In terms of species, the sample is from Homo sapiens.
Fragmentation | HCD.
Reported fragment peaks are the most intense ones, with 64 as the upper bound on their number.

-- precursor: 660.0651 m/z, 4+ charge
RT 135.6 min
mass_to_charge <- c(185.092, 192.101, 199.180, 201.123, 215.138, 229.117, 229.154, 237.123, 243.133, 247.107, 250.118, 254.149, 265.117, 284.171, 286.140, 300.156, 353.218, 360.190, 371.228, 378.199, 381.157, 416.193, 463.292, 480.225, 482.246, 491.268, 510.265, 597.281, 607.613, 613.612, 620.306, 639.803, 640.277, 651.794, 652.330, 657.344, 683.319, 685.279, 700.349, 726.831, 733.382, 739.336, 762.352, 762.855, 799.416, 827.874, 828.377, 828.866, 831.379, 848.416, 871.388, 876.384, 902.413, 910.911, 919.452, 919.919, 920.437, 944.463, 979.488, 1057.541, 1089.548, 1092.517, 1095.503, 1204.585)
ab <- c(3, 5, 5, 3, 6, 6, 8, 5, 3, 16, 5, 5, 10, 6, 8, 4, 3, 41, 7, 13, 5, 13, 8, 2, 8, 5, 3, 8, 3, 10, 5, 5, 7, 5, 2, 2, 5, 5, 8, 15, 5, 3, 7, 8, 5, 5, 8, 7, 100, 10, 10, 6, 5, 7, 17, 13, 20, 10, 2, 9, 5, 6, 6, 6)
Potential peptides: {"ASLEAVEVPSMASSWGGPHFSPEHK": "90%"}
Chemical formula: C117H173N31O37S
Intensity explained: 22%
Bond coverage: 11 of 24
Protein match: Serine/arginine repetitive matrix protein 2 (SRRM2, Q9UQ35)
Protein positions: 1291-1315
Protein's organism: Homo sapiens
Precursor neutral mass: 2636.231 Da
Fragment annotation:
y2 284.171
y4 510.265
y10 1092.517
y11++ 639.803
y12++ 683.319
y13++ 726.831
y14++ 762.352
y15++ 827.874
y16++ 871.388
y17++ 919.919
y17+++ 613.612
b7 700.349
b8 799.416
y17-H2O++ 910.911
b3-H2O 254.149
y14++ M+1 762.855
y15++ M+1 828.377